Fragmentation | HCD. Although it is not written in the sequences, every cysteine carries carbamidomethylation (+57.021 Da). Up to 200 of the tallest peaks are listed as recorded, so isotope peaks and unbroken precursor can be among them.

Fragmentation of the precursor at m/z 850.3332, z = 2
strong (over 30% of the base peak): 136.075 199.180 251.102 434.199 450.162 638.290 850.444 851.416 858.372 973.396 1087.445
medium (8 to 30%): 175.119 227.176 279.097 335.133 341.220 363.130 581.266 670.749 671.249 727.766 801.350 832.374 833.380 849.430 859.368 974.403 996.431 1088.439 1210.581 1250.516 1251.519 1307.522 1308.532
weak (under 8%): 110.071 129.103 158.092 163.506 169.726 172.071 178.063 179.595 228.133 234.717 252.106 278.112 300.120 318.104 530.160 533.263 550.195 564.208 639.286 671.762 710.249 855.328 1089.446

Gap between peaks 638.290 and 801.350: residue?
The residue mass of tyrosine (Y) is 163.063, which matches the gap of 163.060.

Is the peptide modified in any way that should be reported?
No, none to report.

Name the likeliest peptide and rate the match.
DYNGYNDGYGFGSDR
How sure: 99%

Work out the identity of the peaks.
638.29  y6
858.37  y8
251.10  a2
1087.45  y10
434.20  y4
136.08  imm Y
973.40  y9
450.16  b4
974.40  y9+i
175.12  y1
801.35  y7
859.37  y8+i
1088.44  y10+i
1308.53  y12+i
1307.52  y12
279.10  b2
1251.52  y11+i
581.27  y5
1250.52  y11
335.13  int YNG
1089.45  y10+2i
252.11  a2+i
172.07  int NG
278.11  int YN
158.09  y1-NH3

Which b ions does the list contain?
b2 and b4.

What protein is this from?
Heterogeneous nuclear ribonucleoprotein H (HNRNPH1, P31943), residues 245 to 259.

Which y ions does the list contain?
y1, y4, y5, y6, y7, y8, y9, y10, y11 and y12.